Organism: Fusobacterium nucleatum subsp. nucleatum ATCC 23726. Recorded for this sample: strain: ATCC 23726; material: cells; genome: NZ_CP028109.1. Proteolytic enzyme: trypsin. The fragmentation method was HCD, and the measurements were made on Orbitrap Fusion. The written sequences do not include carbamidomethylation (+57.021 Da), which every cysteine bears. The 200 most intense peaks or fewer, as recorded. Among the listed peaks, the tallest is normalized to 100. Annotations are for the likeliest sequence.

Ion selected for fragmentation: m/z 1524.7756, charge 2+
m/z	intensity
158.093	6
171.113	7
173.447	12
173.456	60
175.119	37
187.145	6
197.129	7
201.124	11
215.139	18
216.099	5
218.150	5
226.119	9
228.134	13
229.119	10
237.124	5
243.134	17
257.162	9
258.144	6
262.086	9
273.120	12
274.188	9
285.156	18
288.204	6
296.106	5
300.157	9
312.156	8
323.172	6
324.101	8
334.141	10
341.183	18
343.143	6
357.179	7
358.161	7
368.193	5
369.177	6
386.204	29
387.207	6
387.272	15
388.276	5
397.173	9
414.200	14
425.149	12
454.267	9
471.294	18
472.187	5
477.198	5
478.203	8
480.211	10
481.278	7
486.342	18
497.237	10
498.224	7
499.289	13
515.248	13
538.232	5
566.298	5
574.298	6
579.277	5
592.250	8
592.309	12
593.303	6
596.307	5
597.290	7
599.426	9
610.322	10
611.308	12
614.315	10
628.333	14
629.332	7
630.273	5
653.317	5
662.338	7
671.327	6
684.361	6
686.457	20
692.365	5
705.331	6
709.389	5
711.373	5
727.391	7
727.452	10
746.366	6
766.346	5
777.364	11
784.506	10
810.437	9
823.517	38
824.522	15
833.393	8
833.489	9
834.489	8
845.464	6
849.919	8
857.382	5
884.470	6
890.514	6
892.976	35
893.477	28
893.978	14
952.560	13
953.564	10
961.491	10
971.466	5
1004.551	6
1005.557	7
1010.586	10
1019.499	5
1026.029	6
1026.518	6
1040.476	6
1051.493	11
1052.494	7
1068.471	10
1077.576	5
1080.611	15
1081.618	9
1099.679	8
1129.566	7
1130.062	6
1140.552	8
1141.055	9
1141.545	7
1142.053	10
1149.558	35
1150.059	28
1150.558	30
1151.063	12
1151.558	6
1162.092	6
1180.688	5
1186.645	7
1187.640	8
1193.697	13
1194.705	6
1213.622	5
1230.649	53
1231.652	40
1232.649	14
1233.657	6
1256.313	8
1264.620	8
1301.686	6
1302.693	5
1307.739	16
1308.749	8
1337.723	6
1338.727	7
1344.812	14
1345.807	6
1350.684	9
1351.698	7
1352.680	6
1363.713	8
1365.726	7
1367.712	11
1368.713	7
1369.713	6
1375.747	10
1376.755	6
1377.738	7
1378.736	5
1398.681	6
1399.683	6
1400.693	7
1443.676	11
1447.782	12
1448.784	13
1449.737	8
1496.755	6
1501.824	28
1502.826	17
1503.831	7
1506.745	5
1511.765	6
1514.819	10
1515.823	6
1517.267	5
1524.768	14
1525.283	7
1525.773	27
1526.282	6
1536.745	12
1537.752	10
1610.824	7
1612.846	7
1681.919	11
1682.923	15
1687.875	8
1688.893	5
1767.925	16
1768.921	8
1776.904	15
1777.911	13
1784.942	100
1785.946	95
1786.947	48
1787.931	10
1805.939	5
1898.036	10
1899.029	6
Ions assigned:
  175.119 y1
  274.188 y2
  387.272 y3
  486.342 y4
  599.426 y5
  686.457 y6
  823.517 y7
  952.560 y8
  1080.611 y9
  1193.697 y10
  1307.739 y11
  1501.824 y13
  1687.875 y15
  1784.942 y16
  892.976 y16^2+
  1898.036 y17
  215.139 b2
  386.204 b4
  499.289 b5
  628.333 b6
  1264.620 b11
  158.093 y1-NH3
  257.162 y2-NH3
  1612.846 y14-H2O
  1767.925 y16-NH3
  884.470 y16-NH3^2+
  197.129 b2-H2O
  312.156 b3-NH3
  368.193 b4-H2O
  369.177 b4-NH3
  481.278 b5-H2O
  610.322 b6-H2O
  611.308 b6-NH3
  709.389 b7-H2O
  810.437 b8-H2O
  1400.693 b13-H2O
  187.145 a2
  471.294 a5
  171.113 internal-GI
  201.124 internal-VT
  216.099 internal-TN
  228.134 internal-NL
  229.119 internal-EV
  243.134 internal-IE
  262.086 internal-TC
  273.120 internal-TNG
  285.156 internal-NGI
  296.106 internal-CY-CO
  300.157 internal-GIE
  324.101 internal-CY
  414.200 internal-NGIE
  425.149 internal-TCY
  478.203 internal-PGEGH
  538.232 internal-TCYI
  592.250 internal-PGEGHN
  387.207 b4 iso1
  388.276 y3 iso1
  629.332 b6 iso1
  824.522 y7 iso1
  893.477 y16^2+ iso1
  893.978 y16^2+ iso2
  953.564 y8 iso1
  1081.618 y9 iso1
  1194.705 y10 iso1
  1308.749 y11 iso1
  1502.826 y13 iso1
  1503.831 y13 iso2
  1688.893 y15 iso1
  1768.921 y16-NH3 iso1
  1785.946 y16 iso1
  1786.947 y16 iso2
  1899.029 y17 iso1
Call: LTNGIEVTCYIPGEGHNLQEHSIVLVR (confidence 90%)
Modifications: only the fixed ones | Theoretical neutral mass: 3047.5499 Da | Explained intensity: 47% | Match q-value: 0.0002 | Protein: Small ribosomal subunit protein uS12 (rpsL, Q8RIL9) | Protein's organism: Fusobacterium nucleatum | Precursor neutral mass: 3047.537 Da